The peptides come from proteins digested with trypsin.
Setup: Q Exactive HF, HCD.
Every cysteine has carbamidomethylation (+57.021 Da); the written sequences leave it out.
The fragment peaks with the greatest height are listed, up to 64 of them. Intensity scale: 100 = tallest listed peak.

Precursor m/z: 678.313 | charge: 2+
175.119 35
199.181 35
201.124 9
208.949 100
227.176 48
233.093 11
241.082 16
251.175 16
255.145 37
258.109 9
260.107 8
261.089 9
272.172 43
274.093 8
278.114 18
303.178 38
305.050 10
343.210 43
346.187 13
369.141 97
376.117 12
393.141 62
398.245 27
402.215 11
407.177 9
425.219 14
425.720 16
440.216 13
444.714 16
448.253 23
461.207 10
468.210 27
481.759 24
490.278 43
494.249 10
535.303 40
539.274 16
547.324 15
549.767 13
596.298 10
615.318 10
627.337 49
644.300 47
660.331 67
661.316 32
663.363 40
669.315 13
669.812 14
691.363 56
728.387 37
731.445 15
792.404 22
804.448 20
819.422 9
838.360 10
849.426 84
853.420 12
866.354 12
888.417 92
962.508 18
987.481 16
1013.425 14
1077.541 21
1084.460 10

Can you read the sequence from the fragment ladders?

The precursor at m/z 678.313 with charge 2+ has a neutral mass of 1354.611 Da.

y ions, from the C-terminus, starting at water plus a proton (19.018):
y1 175.119: +156.101 = R
y2 272.172: +97.053 = P
y3 343.210: +71.038 = A
y4 490.278: +147.068 = F
y5 627.337: +137.059 = H
y6 728.387: +101.050 = T
y7 888.417: +160.030 = C(+57.02)
y8 987.481: +99.064 = V
Between the last y ion and the whole peptide (MH+): 368.14 = unidentified residues

b series (read from the N-terminus; start 1.007, a proton):
b ion 241.082: +240.075 = unidentified residues
b ion 369.141: +128.059 = Q
b ion 468.210: +99.069 = V
b ion 866.354: +398.144 = unidentified residues
b ion 1013.425: +147.071 = F
b ion 1084.460: +71.035 = A
From the final b ion to the whole peptide (MH+ minus water): 253.15 = a gap, perhaps P + R

Reading, N- to C-terminus: (240.075 Da)QVCTHFAPR (unresolved stretches are given as masses).

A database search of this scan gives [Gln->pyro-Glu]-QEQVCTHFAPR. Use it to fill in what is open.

240.075 Da is [Gln->pyro-Glu]-QE, whose residues add up to 240.075.
Its calculated mass is 1354.609 Da, and the precursor gives 1354.611.

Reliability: confident, 99%
Peak annotations:
175.119  y1
241.082  b2
255.145  y2-NH3
272.172  y2
343.210  y3
369.141  b3
440.216  a4
444.714  y7++
468.210  b4
490.278  y4
494.249  y8++
549.767  y9-NH3++
627.337  y5
728.387  y6
866.354  b7
888.417  y7
987.481  y8
1013.425  b8
1084.460  b9